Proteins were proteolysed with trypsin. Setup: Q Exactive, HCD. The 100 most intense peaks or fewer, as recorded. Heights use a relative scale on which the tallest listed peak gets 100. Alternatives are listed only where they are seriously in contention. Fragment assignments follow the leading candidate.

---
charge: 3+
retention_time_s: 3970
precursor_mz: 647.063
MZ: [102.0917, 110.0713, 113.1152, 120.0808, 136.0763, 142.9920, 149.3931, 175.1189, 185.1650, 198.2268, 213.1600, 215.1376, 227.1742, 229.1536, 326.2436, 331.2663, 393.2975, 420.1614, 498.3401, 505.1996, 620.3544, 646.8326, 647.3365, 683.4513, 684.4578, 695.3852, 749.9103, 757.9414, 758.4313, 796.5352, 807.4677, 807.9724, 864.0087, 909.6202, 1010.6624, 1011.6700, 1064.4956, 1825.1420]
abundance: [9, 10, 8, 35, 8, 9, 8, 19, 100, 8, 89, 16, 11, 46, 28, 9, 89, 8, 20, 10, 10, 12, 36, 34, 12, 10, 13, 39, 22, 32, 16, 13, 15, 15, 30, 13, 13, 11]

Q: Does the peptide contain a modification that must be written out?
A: The answer is no.

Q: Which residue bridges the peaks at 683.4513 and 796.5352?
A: For a gap of 113.0839, the match is leucine or isoleucine (L/I), with residue mass 113.0841.

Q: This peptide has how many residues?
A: 18 residues long.

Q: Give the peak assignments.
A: 120.0808 immonium F, 175.1189 y1, 185.1650 a2, 213.1600 b2, 215.1376 int(TL), 227.1742 int(LL), 326.2436 b3, 498.3401 y4, 683.4513 y6, 684.4578 y6 iso1, 757.9414 y14²⁺, 796.5352 y7, 807.4677 y15²⁺, 807.9724 y15²⁺ iso1, 864.0087 y16²⁺, 909.6202 y8, 1010.6624 y9, 1011.6700 y9 iso1

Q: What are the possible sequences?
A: VLLVGADNFTLLGKPLLR (99%)

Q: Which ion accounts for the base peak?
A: The ion a2 accounts for m/z 185.1650: the first 2 residues (VL), charge 1+, minus CO.

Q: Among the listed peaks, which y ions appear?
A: y1, y4, y6, y7, y8, y9, y14, y15 and y16.

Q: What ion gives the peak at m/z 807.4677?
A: The identity of the m/z 807.4677 peak is y15²⁺: the last 15 residues (VGADNFTLLGKPLLR), charge 2+.

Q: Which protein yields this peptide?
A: Large ribosomal subunit protein bL21m (Mrpl21, Q9D1N9), residues 137 to 154.